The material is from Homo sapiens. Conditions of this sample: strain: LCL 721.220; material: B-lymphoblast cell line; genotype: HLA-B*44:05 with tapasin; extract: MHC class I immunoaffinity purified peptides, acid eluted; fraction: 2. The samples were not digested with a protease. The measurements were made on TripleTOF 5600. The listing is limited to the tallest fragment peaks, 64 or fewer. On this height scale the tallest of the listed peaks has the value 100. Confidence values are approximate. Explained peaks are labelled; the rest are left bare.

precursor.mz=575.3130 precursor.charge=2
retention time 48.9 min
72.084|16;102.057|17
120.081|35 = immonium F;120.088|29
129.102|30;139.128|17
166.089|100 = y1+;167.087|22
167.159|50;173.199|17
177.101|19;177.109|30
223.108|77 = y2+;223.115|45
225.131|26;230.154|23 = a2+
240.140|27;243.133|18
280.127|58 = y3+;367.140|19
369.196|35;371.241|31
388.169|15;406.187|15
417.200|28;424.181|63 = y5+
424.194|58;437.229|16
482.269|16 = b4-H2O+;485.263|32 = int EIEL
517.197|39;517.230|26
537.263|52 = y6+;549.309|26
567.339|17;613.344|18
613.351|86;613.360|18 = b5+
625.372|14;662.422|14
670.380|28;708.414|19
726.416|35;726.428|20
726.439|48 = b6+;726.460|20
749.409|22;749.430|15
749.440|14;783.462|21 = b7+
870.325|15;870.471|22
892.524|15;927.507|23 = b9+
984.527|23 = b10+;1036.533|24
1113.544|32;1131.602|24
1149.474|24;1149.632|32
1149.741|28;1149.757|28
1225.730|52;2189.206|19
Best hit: KEIELIGSGGF
How sure: high
PTMs: none
Molecular formula: C52H84N12O17
Monoisotopic mass: 1148.6077 Da
Precursor mass error: +3.2 ppm
Share of listed intensity explained: 31%
Backbone bonds with an ion: 6 of 10
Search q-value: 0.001
Precursor neutral mass: 1148.611 Da
Order taken from the database: K1-L5